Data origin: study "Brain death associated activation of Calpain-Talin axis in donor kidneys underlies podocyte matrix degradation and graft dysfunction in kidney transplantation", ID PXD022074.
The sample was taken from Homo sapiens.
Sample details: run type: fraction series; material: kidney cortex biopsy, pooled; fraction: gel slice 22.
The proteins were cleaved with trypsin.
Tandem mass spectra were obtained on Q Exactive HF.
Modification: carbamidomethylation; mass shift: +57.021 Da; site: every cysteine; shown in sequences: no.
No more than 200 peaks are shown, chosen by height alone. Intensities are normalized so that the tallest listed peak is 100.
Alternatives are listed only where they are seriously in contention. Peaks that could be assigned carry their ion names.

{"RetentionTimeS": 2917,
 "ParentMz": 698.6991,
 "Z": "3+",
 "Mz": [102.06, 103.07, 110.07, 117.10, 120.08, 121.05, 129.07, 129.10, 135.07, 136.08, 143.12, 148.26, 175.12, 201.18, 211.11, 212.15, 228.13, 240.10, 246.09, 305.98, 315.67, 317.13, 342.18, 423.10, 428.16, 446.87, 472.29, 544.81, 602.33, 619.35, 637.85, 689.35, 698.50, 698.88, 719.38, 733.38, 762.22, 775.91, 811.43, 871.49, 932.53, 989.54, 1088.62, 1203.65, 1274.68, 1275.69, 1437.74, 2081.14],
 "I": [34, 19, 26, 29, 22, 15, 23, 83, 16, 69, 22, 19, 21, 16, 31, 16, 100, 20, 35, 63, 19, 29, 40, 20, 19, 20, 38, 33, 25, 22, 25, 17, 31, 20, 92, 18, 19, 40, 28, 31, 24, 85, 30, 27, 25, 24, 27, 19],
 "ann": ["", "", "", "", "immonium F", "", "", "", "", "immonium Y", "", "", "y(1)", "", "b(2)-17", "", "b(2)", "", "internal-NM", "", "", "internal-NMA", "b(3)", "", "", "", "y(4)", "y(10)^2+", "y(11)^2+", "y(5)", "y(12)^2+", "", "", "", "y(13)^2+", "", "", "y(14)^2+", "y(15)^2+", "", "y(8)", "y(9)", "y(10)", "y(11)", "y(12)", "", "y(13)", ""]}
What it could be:
- VQNMALYADVGGKQFPVTR (confidence 99%)
Modified residues: none | Elemental formula: C93H148N26O27S | Calculated monoisotopic mass: 2093.0728 Da | Precursor error: +1.3 ppm | Intensity explained: 57% | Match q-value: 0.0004 | Protein match: Translocon-associated protein subunit delta (SSR4, P51571) | Protein positions: 61-79 | Neutral mass: 2093.075 Da